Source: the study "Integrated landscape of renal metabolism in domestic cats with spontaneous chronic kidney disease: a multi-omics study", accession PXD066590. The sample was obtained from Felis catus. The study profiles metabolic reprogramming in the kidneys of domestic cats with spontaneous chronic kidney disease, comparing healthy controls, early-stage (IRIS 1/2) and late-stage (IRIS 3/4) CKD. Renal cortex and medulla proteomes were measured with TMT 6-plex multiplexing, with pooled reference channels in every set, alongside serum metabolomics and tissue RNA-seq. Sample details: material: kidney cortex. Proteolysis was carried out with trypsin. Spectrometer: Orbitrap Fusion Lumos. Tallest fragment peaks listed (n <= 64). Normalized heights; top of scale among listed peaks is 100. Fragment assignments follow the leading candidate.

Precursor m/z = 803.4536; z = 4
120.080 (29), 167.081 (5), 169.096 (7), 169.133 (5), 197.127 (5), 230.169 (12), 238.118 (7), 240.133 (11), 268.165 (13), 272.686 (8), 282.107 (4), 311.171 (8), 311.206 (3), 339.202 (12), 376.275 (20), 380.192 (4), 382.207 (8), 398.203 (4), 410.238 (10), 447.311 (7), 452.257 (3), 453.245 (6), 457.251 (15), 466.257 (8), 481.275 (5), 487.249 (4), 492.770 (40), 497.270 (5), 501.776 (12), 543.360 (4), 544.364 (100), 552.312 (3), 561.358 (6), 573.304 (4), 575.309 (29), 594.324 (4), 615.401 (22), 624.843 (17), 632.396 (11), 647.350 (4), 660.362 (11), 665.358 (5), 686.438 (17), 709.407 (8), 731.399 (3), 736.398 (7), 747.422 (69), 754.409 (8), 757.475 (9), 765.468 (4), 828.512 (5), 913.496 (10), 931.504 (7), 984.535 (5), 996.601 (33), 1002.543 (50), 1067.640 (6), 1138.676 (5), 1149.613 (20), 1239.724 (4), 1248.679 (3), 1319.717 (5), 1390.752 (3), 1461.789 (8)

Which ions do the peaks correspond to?
y1 +K[TMT6plex] (376.275); y2 +A (447.311); y3 +P (544.364); y3^2+ (272.686); y4 +A (615.401); y5 +A (686.438); y6 +A (757.475); y7 +A (828.512); y9 +PA (996.601); y10 +A (1067.640); y11 +A (1138.676); y12 +T (1239.724); b3 +[TMT6plex]-AFL (561.358); b4 +A (632.396); b5 +D (747.422); b7 +PS (931.504); b8 +A (1002.543); b9 +F (1149.613); b10 +V (1248.679); b11 +A (1319.717); b12 +A (1390.752); b13 +A (1461.789); b7-H2O (913.496); b8-H2O (984.535); AP internal (169.096); PV-CO internal (169.133); PV internal (197.127); AAP internal (240.133); APV internal (268.165); AAAP internal (311.171); AAPV internal (339.202); PAAAA internal (382.207); PVAAA internal (410.238); PAAAAA internal (453.245); PSAFVA internal (573.304); F immonium (120.080); tag ion (230.169)

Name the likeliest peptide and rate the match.
[TMT6plex]-AFLADPSAFVAAAPVAAATTAAPAAAAAPAK[TMT6plex]
Probability correct: 99%

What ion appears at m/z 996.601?
Identity of m/z 996.601: y9 - the last 9 residues (PAAAAAPAK), charge 1+.

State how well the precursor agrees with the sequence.
The m/z calculates to 803.4536, so the error is 0.0 ppm.

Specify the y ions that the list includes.
y1, y2, y3, y4, y5, y6, y7, y9, y10, y11 and y12.

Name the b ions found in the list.
b3, b4, b5, b7, b8, b9, b10, b11, b12 and b13.